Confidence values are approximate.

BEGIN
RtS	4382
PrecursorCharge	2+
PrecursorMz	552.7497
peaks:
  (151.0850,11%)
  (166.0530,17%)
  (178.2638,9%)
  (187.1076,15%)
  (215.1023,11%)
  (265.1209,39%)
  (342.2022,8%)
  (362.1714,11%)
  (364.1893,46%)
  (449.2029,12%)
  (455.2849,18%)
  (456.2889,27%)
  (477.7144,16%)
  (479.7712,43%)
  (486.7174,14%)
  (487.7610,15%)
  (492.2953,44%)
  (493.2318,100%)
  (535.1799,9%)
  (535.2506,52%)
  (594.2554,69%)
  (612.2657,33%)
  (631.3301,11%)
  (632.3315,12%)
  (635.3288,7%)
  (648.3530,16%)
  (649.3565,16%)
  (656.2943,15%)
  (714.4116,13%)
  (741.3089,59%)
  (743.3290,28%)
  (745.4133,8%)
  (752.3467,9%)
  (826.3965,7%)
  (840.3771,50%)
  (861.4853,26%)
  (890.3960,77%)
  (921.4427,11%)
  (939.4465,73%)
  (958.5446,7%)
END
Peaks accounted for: 166.05 is y1 +M[Oxidation]; 265.12 is y2 +V; 364.19 is y3 +V; 493.23 is y4 +E; 656.29 is y5 +Y; 743.33 is y6 +S; 890.40 is y7 +F; 215.10 is b2 +DV; 362.17 is b3 +F; 449.20 is b4 +S; 612.27 is b5 +Y; 741.31 is b6 +E; 840.38 is b7 +V; 939.45 is b8 +V; 826.40 is y7-CH4SO; 594.26 is b5-H2O; 921.44 is b8-H2O; 187.11 is a2
Candidate peptides:
1) DVFSYEVVM[Oxidation] - 99%
Molecular formula: C50H73N9O17S | Theoretical neutral mass: 1103.4845 Da | Precursor error: +0.3 ppm | Share of listed intensity explained: 63% | Bonds covered: 7 of 8 | Protein's organism: Homo sapiens

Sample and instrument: Source organism: Homo sapiens. Sample conditions: material: brain tumor tissue; clinical group: medulloblastoma; extract: HLA class I immunoprecipitation (W6/32). Which protease was used? None; the peptides were measured undigested. Acquired on Orbitrap Fusion Lumos with CID.